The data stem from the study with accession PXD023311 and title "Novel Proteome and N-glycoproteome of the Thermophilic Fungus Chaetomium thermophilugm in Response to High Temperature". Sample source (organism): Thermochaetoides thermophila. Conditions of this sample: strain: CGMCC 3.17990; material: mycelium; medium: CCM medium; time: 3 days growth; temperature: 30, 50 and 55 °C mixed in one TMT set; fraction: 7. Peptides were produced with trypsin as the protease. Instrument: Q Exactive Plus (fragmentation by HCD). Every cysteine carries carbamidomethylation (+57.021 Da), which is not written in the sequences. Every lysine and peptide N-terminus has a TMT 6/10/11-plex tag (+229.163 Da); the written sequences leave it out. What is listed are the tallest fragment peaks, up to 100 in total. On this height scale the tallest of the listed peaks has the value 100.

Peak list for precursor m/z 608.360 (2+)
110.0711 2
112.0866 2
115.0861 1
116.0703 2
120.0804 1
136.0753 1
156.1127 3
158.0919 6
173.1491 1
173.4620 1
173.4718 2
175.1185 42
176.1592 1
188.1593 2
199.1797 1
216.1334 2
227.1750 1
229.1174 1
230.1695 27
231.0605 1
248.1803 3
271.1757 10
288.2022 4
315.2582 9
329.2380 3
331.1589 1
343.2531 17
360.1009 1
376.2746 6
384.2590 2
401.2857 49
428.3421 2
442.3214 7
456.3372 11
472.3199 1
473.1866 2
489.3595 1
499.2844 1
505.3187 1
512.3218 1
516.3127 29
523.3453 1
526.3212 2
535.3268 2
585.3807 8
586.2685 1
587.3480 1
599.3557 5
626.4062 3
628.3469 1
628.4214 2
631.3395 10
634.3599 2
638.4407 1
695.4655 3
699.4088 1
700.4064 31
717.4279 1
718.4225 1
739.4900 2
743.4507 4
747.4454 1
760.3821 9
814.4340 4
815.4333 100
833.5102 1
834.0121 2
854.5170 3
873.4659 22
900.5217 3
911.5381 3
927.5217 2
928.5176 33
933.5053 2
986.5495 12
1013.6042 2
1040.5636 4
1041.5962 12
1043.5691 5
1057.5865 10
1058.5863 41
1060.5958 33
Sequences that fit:
1. LIEDDILR [0.99]
PTMs: only the fixed ones; Molecular formula: C51[13C]4H95N12[15N]O17; Calculated mass: 1214.7073 Da; Bonds covered: 7 of 7; Protein: Acetyl-CoA carboxylase-like protein (CTHT_0021690, G0S3L5); Position in protein: 2171-2178; Neutral mass: 1214.705 Da
Assignments: R-NH3 immonium at 112.0866; y_1-NH3 at 158.0919; y_1 at 175.1185; int(IL-CO) at 199.1797; int(IL) at 227.1750; int(DI) at 229.1174; whole tag at 230.1695; int(DD) at 231.0605; y_2-NH3 at 271.1757; y_2 at 288.2022; a_1 at 315.2582; b_1 at 343.2531; int(EDD) at 360.1009; y_3-NH3 at 384.2590; y_3 at 401.2857; a_2 at 428.3421; b_2 at 456.3372; int(IEDD) at 473.1866; y_4-NH3 at 499.2844; y_4 at 516.3127; b_3 at 585.3807; prec-H2O++ at 599.3557; y_5 at 631.3395; b_4 at 700.4064; y_6 at 760.3821; b_5 at 815.4333; y_7 at 873.4659; a_6 at 900.5217; b_6 at 928.5176; a_7 at 1013.6042; b_7 at 1041.5962